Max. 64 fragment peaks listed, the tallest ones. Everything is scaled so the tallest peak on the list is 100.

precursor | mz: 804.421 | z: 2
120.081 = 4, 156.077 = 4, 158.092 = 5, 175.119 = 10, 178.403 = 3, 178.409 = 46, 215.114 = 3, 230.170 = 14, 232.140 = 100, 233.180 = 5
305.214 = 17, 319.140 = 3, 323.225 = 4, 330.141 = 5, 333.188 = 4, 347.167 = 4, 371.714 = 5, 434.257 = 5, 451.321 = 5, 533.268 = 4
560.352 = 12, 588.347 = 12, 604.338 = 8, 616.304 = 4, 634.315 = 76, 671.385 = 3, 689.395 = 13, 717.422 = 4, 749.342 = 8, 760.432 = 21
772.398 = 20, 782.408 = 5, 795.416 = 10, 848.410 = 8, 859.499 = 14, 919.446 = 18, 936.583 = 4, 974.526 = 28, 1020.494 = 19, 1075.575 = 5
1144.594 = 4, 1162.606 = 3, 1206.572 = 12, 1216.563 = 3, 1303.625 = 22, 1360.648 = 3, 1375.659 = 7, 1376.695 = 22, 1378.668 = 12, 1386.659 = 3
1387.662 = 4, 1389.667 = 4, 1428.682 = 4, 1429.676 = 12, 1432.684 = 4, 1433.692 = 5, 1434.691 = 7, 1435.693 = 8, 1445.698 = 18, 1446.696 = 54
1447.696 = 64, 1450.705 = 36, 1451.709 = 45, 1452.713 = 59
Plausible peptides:
  [TMTpro]-PWTAVDTSVDGR, 99%
Modified residues: a TMTpro tag on the N-terminus | Calculated monoisotopic mass: 1606.8276 Da | Explained intensity: 46% | Protein match: Cation-independent mannose-6-phosphate receptor (IGF2R, P11717) | Organism: Homo sapiens | Neutral mass: 1606.827 Da
Explained peaks:
158.092 → y1-NH3
175.119 → y1
215.114 → y2-NH3
232.140 → y2
305.214 → whole tag
330.141 → y3-NH3
347.167 → y3
533.268 → y5
560.352 → a2
588.347 → b2
616.304 → y6-H2O
634.315 → y6
671.385 → b3-H2O
689.395 → b3
749.342 → y7
760.432 → b4
795.416 → prec-H2O 2+
848.410 → y8
859.499 → b5
919.446 → y9
974.526 → b6
1020.494 → y10
1075.575 → b7
1144.594 → b8-H2O
1162.606 → b8
1206.572 → y11
1376.695 → b10

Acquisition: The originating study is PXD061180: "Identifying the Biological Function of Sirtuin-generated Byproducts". Source organism: Homo sapiens. Digested with trypsin. Spectra were acquired by HCD fragmentation; the instrument was Orbitrap Fusion Lumos.